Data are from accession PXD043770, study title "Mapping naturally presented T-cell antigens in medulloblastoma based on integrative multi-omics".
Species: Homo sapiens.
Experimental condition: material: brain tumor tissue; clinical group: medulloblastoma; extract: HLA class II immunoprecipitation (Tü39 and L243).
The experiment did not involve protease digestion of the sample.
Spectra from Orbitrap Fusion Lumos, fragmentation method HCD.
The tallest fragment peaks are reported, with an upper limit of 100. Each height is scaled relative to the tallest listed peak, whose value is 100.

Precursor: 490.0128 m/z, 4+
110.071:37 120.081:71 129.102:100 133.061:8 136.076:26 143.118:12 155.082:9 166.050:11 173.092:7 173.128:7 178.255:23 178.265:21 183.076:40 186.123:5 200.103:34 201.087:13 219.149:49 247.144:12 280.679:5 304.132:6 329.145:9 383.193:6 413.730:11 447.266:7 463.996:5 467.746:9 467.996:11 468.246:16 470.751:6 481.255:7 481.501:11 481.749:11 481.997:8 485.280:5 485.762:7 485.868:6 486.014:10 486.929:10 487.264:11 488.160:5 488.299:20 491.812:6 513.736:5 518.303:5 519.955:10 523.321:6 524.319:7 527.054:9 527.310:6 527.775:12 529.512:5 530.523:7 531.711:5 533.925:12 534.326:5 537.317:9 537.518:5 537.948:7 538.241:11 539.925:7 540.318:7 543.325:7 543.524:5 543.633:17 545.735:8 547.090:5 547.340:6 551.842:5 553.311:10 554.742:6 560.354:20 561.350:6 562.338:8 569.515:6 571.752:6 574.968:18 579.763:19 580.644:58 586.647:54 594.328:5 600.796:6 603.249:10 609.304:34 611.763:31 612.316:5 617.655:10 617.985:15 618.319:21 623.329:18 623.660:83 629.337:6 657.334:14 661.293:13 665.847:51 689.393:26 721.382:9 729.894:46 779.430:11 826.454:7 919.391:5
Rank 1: AQEAVKLYNNHEIRSGK 0.99
Matched intensity: 41% | Backbone bonds with an ion: 13 of 16 | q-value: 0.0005 | Neutral mass: 1956.022 Da
Peak identities: 129.102 -> y1-H2O, 586.647 -> y15^3+, 665.847 -> y11^2+, 729.894 -> y12^2+, 183.076 -> b2-NH3, 110.071 -> immonium H, 609.304 -> y10^2+, 200.103 -> b2, 689.393 -> y6, 136.076 -> immonium Y, 560.354 -> y5, 543.633 -> y14^3+, 657.334 -> y11-NH3^2+, 527.775 -> y9^2+, 779.430 -> y13^2+, 413.730 -> y7^2+, 487.264 -> y12^3+ M+1, 519.955 -> y13^3+, 486.929 -> y12^3+, 721.382 -> y12-NH3^2+, 329.145 -> b3, 543.325 -> y5-NH3, 826.454 -> y7, 447.266 -> y4, 470.751 -> y8^2+, 629.337 -> y16^3+, 600.796 -> y10-NH3^2+, 186.123 -> y2-H2O, 280.679 -> y5^2+